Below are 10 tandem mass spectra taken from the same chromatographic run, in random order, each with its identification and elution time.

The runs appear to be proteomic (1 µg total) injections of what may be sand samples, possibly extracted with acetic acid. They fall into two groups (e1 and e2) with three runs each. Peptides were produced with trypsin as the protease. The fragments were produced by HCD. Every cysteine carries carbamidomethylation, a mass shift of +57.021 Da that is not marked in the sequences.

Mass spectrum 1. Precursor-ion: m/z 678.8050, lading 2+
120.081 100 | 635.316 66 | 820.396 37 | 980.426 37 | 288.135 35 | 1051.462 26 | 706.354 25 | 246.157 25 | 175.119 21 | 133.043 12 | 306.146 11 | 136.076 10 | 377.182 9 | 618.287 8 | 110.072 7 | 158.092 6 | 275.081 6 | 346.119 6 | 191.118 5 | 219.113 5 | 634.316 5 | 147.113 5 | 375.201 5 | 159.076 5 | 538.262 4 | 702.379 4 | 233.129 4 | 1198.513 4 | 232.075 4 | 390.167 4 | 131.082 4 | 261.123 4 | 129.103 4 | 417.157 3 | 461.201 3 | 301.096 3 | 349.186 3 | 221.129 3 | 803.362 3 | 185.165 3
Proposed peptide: GTFACNAPYEAR (99%)
Fragment ions: {"175.119": "y1", "246.157": "y2", "375.201": "y3", "538.262": "y4", "635.316": "y5", "706.354": "y6", "820.396": "y7", "980.426": "y8", "1051.462": "y9", "159.076": "b2", "306.146": "b3", "377.182": "b4", "158.092": "y1-NH3", "618.287": "y5-NH3", "803.362": "y7-NH3", "288.135": "b3-H2O", "131.082": "a2", "349.186": "a4", "191.118": "internal FA-CO", "219.113": "internal FA", "232.075": "internal AC", "233.129": "internal PY-CO", "261.123": "internal PY", "275.081": "internal CN", "346.119": "internal ACN", "390.167": "internal PYE", "417.157": "internal ACNA", "461.201": "internal APYE", "120.081": "imm. F", "133.043": "imm. C(cam)", "136.076": "imm. Y"}
RT (min): 26.1

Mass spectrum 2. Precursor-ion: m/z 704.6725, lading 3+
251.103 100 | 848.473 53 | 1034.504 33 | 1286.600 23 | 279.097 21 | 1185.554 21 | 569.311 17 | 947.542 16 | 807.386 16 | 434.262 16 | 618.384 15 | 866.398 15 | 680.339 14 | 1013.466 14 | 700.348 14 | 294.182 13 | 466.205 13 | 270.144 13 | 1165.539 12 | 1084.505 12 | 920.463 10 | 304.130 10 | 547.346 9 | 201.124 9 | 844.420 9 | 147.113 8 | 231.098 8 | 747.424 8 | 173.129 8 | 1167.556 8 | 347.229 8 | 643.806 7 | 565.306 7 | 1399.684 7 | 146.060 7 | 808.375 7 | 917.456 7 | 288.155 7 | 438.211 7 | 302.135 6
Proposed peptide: DYFSSLLTTAFADDRDFK (99%)
Fragment ions: {"147.113": "y1", "294.182": "y2", "565.306": "y4", "680.339": "y5", "866.398": "y7", "1013.466": "y8", "1084.505": "y9", "1185.554": "y10", "1286.600": "y11", "643.806": "y11^2", "1399.684": "y12", "700.348": "y12^2", "917.456": "y16^2", "279.097": "b2", "1167.556": "y10-H2O", "251.103": "a2", "173.129": "internal SL-CO", "201.124": "internal SL", "270.144": "internal SSL-H2O", "288.155": "internal SSL"}
Apparently also in the isolation window: ADAAHPPFINMVTEAISSIK/3 at m/z 704.70, with y3 347.229, y4 434.262, b5 466.205, y5 547.346, y6 618.384, y7 747.424, y8 848.473, b9 920.463, y9 947.542, b10 1034.504, b11 1165.539
RT (min): 85.4

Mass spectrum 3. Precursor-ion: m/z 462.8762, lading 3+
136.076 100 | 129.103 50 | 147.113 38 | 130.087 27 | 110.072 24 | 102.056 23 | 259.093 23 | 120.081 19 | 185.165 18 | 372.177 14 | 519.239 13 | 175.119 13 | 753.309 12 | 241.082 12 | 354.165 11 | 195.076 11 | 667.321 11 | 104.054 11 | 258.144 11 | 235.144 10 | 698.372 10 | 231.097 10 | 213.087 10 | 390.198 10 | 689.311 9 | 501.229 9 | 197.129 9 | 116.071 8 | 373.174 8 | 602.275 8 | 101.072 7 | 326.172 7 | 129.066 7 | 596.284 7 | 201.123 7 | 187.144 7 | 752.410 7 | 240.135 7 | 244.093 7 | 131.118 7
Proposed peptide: EEIVYSM(+15.99)ENEK (99%)
Fragment ions: {"147.113": "y1", "390.198": "y3", "519.239": "y4", "753.309": "y6", "259.093": "b2", "372.177": "b3", "129.103": "y1-H2O", "130.087": "y1-NH3", "258.144": "y2-H2O", "373.174": "y3-NH3", "501.229": "y4-H2O", "602.275": "y5-CH4SO", "689.311": "y6-CH4SO", "241.082": "b2-H2O", "354.165": "b3-H2O", "102.056": "a1", "231.097": "a2", "244.093": "internal EN", "104.054": "imm. M", "136.076": "imm. Y"}
RT (min): 19.7

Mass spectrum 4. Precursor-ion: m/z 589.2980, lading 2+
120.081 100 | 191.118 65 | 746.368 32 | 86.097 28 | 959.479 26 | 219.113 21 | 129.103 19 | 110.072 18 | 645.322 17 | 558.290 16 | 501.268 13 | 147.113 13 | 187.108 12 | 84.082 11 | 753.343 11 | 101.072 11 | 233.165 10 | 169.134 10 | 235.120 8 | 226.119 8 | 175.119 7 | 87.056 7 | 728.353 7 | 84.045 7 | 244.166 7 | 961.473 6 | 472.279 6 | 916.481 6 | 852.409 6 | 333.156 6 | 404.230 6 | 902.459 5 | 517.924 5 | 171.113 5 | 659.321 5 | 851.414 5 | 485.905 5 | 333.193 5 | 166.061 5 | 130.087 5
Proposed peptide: AFGGVTSGPQEK (99%)
Fragment ions: {"147.113": "y1", "501.268": "y4", "558.290": "y5", "645.322": "y6", "746.368": "y7", "902.459": "y9", "959.479": "y10", "219.113": "b2", "333.156": "b4", "129.103": "y1-H2O", "130.087": "y1-NH3", "728.353": "y7-H2O", "659.321": "b8-H2O", "191.118": "a2", "226.119": "internal PQ", "84.045": "imm. E-H2O", "84.082": "imm. K-NH3", "101.072": "imm. Q", "120.081": "imm. F"}
RT (min): 19.0

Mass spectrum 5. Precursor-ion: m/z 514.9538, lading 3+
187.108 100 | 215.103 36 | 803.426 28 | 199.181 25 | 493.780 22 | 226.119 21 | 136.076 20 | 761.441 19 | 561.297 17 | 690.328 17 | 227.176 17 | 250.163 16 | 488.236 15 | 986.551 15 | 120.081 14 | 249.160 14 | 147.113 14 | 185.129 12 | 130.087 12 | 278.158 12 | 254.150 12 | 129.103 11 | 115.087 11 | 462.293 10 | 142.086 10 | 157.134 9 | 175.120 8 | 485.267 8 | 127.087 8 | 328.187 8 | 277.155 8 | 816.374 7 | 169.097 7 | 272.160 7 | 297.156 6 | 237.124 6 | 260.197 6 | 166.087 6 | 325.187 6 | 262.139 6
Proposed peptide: DVLASAPQAEVTTLK (99%)
Fragment ions: {"147.113": "y1", "260.197": "y2", "462.293": "y4", "761.441": "y7", "986.551": "y9", "493.780": "y9^2", "215.103": "b2", "328.187": "b3", "129.103": "y1-H2O", "130.087": "y1-NH3", "485.267": "y9-NH3^2", "187.108": "a2", "157.134": "internal LA-CO", "169.097": "internal AP", "185.129": "internal LA", "226.119": "internal PQ", "254.150": "internal LAS-H2O", "272.160": "internal LAS", "297.156": "internal APQ"}
RT (min): 42.8

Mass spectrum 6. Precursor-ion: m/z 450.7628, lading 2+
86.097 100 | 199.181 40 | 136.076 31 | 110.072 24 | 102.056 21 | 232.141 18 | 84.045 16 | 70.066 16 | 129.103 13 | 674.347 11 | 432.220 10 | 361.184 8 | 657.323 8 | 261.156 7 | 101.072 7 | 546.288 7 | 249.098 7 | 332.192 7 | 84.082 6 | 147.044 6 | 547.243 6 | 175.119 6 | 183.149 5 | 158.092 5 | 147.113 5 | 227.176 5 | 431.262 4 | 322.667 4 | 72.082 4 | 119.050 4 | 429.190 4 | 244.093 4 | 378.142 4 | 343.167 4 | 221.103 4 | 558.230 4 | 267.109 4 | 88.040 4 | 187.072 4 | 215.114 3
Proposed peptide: LIQDVANK (99%)
Fragment ions: {"147.113": "y1", "261.156": "y2", "332.192": "y3", "431.262": "y4", "546.288": "y5", "674.347": "y6", "227.176": "b2", "129.103": "y1-H2O", "657.323": "y6-NH3", "199.181": "a2", "244.093": "internal QD", "72.082": "imm. V", "84.045": "imm. Q-NH3", "84.082": "imm. K-NH3", "86.097": "imm. L/I", "88.040": "imm. D", "101.072": "imm. Q"}
Apparently also in the isolation window: YQHELEDAEGR/3 at m/z 449.54, with y1 175.119, y2 232.141, y3 361.184, b3 429.190, y4 432.220, y5 547.243, b4 558.230
RT (min): 15.0

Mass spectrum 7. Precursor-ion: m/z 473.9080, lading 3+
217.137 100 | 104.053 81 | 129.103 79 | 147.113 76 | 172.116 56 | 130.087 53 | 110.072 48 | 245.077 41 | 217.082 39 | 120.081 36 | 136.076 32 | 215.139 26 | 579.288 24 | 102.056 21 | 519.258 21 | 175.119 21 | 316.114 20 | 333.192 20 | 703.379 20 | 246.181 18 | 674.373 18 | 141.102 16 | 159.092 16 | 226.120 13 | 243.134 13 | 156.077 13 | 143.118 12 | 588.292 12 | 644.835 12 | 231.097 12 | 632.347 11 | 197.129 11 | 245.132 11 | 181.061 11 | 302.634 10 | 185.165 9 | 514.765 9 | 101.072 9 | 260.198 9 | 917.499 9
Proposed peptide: MIEEDKAEDLVK (99%)
Fragment ions: {"147.113": "y1", "246.181": "y2", "674.373": "y6", "917.499": "y8", "588.292": "y10^2", "644.835": "y11^2", "245.132": "b2", "129.103": "y1-H2O", "130.087": "y1-NH3", "514.765": "y9-H2O^2", "579.288": "y10-H2O^2", "217.137": "a2", "316.114": "internal AED", "102.056": "imm. E", "104.053": "imm. M"}
RT (min): 30.8

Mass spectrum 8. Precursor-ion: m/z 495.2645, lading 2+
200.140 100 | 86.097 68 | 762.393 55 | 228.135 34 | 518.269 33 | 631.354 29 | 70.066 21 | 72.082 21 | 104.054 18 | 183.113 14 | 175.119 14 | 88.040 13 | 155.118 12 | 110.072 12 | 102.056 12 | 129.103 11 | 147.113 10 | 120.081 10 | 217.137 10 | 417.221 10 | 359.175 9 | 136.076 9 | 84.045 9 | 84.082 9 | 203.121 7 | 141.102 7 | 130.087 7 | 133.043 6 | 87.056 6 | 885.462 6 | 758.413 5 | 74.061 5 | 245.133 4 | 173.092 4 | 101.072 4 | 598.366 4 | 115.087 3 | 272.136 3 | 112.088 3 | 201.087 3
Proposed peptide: NIMITGANR (99%)
Fragment ions: {"175.119": "y1", "417.221": "y4", "518.269": "y5", "631.354": "y6", "762.393": "y7", "228.135": "b2", "359.175": "b3", "272.136": "y2-NH3", "87.056": "a1", "200.140": "a2", "217.137": "internal IM-CO", "245.133": "internal IM", "74.061": "imm. T", "86.097": "imm. L/I", "104.054": "imm. M", "112.088": "imm. R-NH3"}
RT (min): 22.5

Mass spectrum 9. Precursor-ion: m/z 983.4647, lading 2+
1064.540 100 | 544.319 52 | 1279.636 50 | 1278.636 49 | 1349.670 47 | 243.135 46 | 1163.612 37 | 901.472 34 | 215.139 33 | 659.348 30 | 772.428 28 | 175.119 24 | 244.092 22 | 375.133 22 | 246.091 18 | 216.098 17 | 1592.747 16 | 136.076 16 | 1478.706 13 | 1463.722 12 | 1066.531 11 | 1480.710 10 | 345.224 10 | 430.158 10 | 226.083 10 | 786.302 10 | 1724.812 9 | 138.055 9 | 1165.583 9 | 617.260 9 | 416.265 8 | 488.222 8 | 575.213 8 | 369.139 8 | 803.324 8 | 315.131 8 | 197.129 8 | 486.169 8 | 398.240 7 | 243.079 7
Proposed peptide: IEMNEADVYEIDQAGLR (99%)
Fragment ions: {"175.119": "y1", "345.224": "y3", "416.265": "y4", "544.319": "y5", "659.348": "y6", "772.428": "y7", "901.472": "y8", "1064.540": "y9", "1163.612": "y10", "1278.636": "y11", "1349.670": "y12", "1478.706": "y13", "1592.747": "y14", "243.135": "b2", "488.222": "b4", "617.260": "b5", "803.324": "b7", "786.302": "b7-NH3", "215.139": "a2", "216.098": "internal NE-CO", "226.083": "internal NE-H2O", "244.092": "internal NE", "246.091": "internal MN", "315.131": "internal NEA", "375.133": "internal EMN", "430.158": "internal NEAD", "136.076": "imm. Y", "1279.636": "y11 iso1"}
RT (min): 54.7

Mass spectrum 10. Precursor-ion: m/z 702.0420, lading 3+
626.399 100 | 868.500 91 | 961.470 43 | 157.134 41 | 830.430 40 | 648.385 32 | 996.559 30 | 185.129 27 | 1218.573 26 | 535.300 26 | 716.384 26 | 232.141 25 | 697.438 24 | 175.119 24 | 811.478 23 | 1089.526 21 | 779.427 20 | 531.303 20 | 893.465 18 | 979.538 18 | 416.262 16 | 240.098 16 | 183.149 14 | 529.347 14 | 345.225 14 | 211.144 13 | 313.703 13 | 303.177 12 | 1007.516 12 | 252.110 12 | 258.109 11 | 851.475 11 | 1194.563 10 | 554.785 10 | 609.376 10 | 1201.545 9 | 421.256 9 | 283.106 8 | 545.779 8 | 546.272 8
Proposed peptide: ALVHNIMNNTQGNAPLLQR (99%)
Fragment ions: {"175.119": "y1", "303.177": "y2", "416.262": "y3", "529.347": "y4", "626.399": "y5", "313.703": "y5^2", "697.438": "y6", "811.478": "y7", "868.500": "y8", "996.559": "y9", "185.129": "b2", "421.256": "b4", "535.300": "b5", "648.385": "b6", "779.427": "b7", "893.465": "b8", "1007.516": "b9", "554.785": "b10^2", "609.376": "y5-NH3", "851.475": "y8-NH3", "979.538": "y9-NH3", "545.779": "b10-H2O^2", "546.272": "b10-NH3^2", "157.134": "a2", "183.149": "internal PL-CO", "211.144": "internal PL", "252.110": "internal HN"}
RT (min): 42.5